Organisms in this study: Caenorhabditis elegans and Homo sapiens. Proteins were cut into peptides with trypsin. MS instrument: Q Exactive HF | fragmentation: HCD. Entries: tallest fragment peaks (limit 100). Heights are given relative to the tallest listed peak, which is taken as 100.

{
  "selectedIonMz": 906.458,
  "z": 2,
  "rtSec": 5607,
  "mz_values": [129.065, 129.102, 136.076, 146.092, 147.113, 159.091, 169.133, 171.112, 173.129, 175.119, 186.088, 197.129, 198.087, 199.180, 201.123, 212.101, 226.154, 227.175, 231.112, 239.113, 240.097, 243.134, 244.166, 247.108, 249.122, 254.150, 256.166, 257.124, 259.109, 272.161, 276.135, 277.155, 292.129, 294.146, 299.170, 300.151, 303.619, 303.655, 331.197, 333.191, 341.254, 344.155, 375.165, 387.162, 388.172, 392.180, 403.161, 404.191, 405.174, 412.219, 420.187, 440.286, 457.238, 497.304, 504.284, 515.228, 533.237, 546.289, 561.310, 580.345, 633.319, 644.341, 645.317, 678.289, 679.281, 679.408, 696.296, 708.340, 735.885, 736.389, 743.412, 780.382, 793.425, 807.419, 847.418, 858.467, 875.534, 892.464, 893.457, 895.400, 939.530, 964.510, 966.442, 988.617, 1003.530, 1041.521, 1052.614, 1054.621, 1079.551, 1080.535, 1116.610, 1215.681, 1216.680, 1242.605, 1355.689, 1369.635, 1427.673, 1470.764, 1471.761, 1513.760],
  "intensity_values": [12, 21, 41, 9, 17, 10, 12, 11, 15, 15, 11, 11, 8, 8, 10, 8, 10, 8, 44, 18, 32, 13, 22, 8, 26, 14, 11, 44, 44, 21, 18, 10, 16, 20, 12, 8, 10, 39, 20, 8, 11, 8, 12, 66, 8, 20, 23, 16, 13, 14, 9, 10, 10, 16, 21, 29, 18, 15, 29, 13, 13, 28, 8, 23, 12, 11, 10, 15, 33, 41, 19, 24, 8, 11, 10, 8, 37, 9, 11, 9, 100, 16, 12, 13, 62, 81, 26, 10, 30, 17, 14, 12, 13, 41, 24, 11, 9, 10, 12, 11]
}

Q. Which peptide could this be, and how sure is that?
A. IGQSALYDALFSSQSPK - 0.99

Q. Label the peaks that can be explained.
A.
129.10	y1-H2O
136.08	immonium Y
147.11	y1
171.11	b2
226.15	y2-H2O
244.17	y2
299.17	b3
331.20	y3
457.24	b5
546.29	y5
633.32	y6
780.38	y7
893.46	y8
964.51	y9
1079.55	y10
1242.61	y11
1355.69	y12
1513.76	y14

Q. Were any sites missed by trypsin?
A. No site was missed.

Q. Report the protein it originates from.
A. RANBP2-like and GRIP domain-containing protein 5/6 (RGPD5, Q99666, Homo sapiens), residues 381 to 397 (other genes whose proteins hold it: 1).

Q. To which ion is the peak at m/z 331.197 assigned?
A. Ion: y3. m/z: 331.197. Corresponds to the last 3 residues (SPK), charge 1+.